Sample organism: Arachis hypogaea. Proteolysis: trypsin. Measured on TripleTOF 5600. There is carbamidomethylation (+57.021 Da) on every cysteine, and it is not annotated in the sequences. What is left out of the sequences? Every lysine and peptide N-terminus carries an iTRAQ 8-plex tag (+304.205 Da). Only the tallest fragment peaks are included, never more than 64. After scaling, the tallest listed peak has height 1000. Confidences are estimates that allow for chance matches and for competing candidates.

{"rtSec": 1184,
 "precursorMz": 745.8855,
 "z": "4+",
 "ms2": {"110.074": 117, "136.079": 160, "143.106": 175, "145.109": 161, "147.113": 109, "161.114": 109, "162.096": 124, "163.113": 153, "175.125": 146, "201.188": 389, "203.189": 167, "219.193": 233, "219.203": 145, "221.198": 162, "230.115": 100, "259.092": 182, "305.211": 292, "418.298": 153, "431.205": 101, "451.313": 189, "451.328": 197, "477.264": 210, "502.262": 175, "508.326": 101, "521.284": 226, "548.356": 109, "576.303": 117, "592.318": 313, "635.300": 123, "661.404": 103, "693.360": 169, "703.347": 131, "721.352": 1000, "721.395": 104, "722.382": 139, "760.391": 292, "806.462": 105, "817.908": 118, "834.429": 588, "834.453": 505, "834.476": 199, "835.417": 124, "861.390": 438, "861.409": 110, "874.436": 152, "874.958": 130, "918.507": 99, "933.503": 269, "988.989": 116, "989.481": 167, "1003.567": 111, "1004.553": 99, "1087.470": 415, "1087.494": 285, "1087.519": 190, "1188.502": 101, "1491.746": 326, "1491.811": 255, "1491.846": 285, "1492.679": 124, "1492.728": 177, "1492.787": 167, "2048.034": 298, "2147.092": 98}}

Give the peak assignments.
305.21 is intact tag, 431.21 is y7^2+, 521.28 is b2, 592.32 is b3, 635.30 is y5, 703.35 is b4-H2O, 721.35 is b4, 760.39 is y10^2+, 817.91 is y11^2+, 834.45 is b5, 861.39 is y7, 874.44 is y12^2+, 933.50 is b6, 988.99 is y14^2+, 1004.55 is b7, 1087.49 is y9, 2048.03 is y15, 2147.09 is y16

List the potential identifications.
SEAELVATQLDKPEPEEETTR
ID confidence: high, 99%

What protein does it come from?
Root-knot resistance protein (DS421_19g650280, A0A6B9V813), residues 260 to 280; it is shared, with other genes numbering 1.

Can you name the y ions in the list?
y5, y7, y9, y10, y11, y12, y14, y15 and y16.